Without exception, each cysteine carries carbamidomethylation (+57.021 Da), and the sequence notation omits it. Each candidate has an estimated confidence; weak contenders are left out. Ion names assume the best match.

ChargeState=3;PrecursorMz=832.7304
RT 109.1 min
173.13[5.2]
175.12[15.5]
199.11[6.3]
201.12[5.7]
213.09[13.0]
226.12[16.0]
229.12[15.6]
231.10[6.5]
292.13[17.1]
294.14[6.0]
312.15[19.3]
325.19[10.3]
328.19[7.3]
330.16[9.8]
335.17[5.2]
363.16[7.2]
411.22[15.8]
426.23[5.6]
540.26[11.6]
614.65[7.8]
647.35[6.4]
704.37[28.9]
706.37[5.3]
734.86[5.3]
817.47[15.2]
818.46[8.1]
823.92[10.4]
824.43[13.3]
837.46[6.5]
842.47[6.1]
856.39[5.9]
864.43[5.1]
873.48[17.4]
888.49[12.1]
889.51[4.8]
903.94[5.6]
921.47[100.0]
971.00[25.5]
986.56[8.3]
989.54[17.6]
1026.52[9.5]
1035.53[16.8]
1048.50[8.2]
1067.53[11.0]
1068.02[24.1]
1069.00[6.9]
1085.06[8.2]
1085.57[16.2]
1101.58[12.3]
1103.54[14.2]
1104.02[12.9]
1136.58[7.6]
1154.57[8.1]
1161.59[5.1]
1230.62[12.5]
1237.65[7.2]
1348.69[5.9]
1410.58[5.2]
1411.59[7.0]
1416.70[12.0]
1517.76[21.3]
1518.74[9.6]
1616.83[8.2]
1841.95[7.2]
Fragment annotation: 175.12 (y1 +R) | 647.35 (y5) | 704.37 (y6 +G) | 817.47 (y7 +I) | 888.49 (y8 +A) | 989.54 (y9 +T) | 1348.69 (y12 +DFP) | 1067.53 (y19^2) | 292.13 (b3 +AGY) | 363.16 (b4 +A) | 1410.58 (b13) | 335.17 (a4) | 1068.02 (y19^2 isotope) | 1411.59 (b13 isotope)
Assignment: AGYAGEDCPKVDFPTAIGMVLER (confidence 0.90)
Modifications: only the fixed ones
Chemical formula: C109H170N28O35S2
Calculated mass: 2495.1825 Da
Precursor error: -5.2 ppm
Cleavages seen: 10 of 22
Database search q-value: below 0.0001
Measured neutral mass: 2495.169 Da

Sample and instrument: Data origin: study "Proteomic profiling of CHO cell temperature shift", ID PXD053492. Source species: Cricetulus griseus. The sample: strain: CHO-K1 (monoclonal antibody producing); material: cells; medium: SFM-II; treatment: 37 °C (no shift). Digest: trypsin. Note that the data were acquired on Orbitrap Eclipse with HCD fragmentation.